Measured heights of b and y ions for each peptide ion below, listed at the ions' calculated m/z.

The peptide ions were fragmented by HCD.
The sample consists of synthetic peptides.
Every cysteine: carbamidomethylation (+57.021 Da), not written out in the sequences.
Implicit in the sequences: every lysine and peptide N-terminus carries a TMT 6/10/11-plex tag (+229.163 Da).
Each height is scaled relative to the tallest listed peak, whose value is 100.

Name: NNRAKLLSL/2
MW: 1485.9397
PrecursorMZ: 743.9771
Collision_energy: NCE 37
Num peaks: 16
132.1019 2 y1
219.1339 7 y2
344.2131 13 b1
458.2561 7 b2
515.3527 8 y7++
521.8297 35 b5++
578.3718 73 b6++
614.3572 17 b3
634.9138 100 b7++
678.4298 54 b8++
685.3943 7 b4
802.5599 7 y5
873.5970 17 y6
1029.6982 3 y7
1042.6522 2 b5
1155.7362 3 b6

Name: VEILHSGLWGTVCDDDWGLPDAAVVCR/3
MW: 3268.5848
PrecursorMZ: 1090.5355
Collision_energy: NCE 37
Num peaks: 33
175.1190 21 y1
329.2386 16 b1
335.1496 13 y2
411.2578 29 b5++
434.2180 15 y3
444.2238 7 y8++
454.7738 25 b6++
458.2812 38 b2
483.2845 73 b7++
533.2864 12 y4
539.8265 57 b8++
571.3653 41 b3
604.3235 12 y5
632.8662 11 b9++
661.3770 53 b10++
675.3607 80 y6
684.4493 83 b4
711.9008 19 b11++
761.4350 7 b12++
790.3876 10 y7
821.5082 31 b5
887.4404 100 y8
908.5403 17 b6
965.5618 20 b7
1000.5244 10 y9
1013.9907 18 b16++
1057.5459 37 y10
1078.6458 22 b8
1135.5411 8 b18++
1243.6252 28 y11
1264.7251 7 b9
1358.6521 5 y12
1473.6791 7 y13

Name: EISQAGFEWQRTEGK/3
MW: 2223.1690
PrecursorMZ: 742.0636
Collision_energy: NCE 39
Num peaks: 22
359.2128 100 b1
376.2757 19 y1
410.2479 5 y5++
433.2972 51 y2
472.2969 41 b2
559.3289 27 b3
562.3398 27 y3
567.3169 41 y7++
663.3875 43 y4
687.3875 38 b4
733.8831 5 y10++
758.4246 30 b5
769.4017 11 y11++
781.4017 8 b11++
815.4460 43 b6
819.4886 5 y5
833.4310 5 y12++
876.9470 27 y13++
896.4468 8 b13++
933.4890 16 y14++
962.5145 16 b7
1091.5570 24 b8

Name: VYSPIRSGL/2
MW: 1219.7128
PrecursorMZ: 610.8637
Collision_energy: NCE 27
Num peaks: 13
132.1019 7 y1
189.1234 13 y2
276.1554 20 y3
329.2386 100 b1
473.2896 73 b6++
492.3019 27 b2
516.8056 20 b7++
545.3163 20 b8++
579.3340 40 b3
642.3933 27 y6
729.4254 20 y7
789.4708 20 b5
892.4887 67 y8

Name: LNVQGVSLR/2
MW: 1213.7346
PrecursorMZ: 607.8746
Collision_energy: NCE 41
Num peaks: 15
175.1190 100 y1
288.2030 11 y2
343.2543 43 b1
375.2350 12 y3
457.2972 89 b2
474.3035 5 y4
531.3250 19 y5
556.3656 49 b3
659.3835 21 y6
684.4242 44 b4
741.4457 88 b5
758.4519 18 y7
840.5141 24 b6
872.4948 50 y8
927.5461 21 b7

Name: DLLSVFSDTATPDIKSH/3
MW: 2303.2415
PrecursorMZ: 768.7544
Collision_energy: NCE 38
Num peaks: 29
156.0768 59 y1
243.1088 25 y2
300.6870 6 y3++
345.1971 22 b1
357.2290 22 y4++
414.7425 12 y5++
458.2812 30 b2
463.2689 87 y6++
513.7927 17 y7++
549.3113 2 y8++
571.3653 47 b3
599.8351 2 y9++
600.3667 32 y3
658.3973 77 b4
713.4507 26 y4
757.4657 100 b5
828.4777 12 y5
904.5341 35 b6
925.5305 82 y6
991.5662 8 b7
1026.5781 15 y7
1097.6152 7 y8
1106.5931 22 b8
1198.6630 2 y9
1207.6407 6 b9
1278.6779 3 b10
1313.6898 1 y10
1379.7256 2 b11
1400.7219 1 y11

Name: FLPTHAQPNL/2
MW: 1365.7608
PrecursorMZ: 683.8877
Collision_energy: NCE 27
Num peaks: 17
246.1448 8 y2
343.1976 95 y3
377.2386 4 b1
413.2447 14 b5++
448.7632 26 b6++
471.2562 7 y4
490.3227 11 b2
512.7925 100 b7++
542.2933 1 y5
561.3189 4 b8++
618.3403 20 b9++
679.3522 2 y6
688.4232 8 b4
825.4821 13 b5
877.4526 3 y8
896.5192 14 b6
1024.5778 48 b7

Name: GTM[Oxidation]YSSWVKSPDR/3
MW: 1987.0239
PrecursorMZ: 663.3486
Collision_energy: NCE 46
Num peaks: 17
175.1190 100 y1
287.1917 17 b1
387.1987 21 y3
388.2393 29 b2
465.7821 4 y6++
474.2307 18 y4
535.2748 9 b3
558.8218 9 y7++
602.3378 8 y8++
645.8538 4 y9++
698.3381 2 b4
727.3855 4 y10++
831.4886 9 y5
930.5570 7 y6
1116.6364 6 y7
1203.6683 5 y8
1290.7003 5 y9